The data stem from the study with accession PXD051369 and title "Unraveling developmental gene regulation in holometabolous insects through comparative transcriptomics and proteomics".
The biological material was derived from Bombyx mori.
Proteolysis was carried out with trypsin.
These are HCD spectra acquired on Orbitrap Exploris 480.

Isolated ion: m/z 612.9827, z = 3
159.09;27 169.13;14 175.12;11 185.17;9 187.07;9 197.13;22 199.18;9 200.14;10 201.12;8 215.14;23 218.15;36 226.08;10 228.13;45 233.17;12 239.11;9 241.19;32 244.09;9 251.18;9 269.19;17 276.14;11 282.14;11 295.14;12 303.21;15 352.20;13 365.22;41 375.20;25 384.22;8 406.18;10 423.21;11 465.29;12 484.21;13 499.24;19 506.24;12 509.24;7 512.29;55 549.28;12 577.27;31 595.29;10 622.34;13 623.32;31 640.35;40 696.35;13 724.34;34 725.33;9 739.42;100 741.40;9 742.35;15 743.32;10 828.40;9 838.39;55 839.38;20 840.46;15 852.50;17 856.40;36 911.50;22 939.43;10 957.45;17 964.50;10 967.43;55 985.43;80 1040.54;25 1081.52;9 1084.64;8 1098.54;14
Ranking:
1) E[Carbamidomethyl]LSHAFNEIVQFFAK: 35%
2) ELSH[Carbamidomethyl]AFNEIVQFFAK: 25%
3) [Carbamidomethyl]-ELSHAFNEIVQFFAK: 25%
Localization is not certain.
Neutral mass: 1835.926 Da
Labelled peaks, assuming the first: y2-H2O 200.14 | y2-NH3 201.12 | y2 218.15 | internal NE-H2O 226.08 | internal VQ 228.13 | internal NE 244.09 | internal QF 276.14 | b2-H2O 282.14 | internal FF 295.14 | y3 365.22 | internal VQF 375.20 | internal QFF 423.21 | b8-H2O++ 484.21 | b4-H2O 506.24 | y4 512.29 | b5-H2O 577.27 | y5-NH3 623.32 | y5 640.35 | b6-H2O 724.34 | y6 739.42 | b6 742.35 | a7 828.40 | b7-H2O 838.39 | b7-NH3 839.38 | y7 852.50 | b7 856.40 | b8-H2O 967.43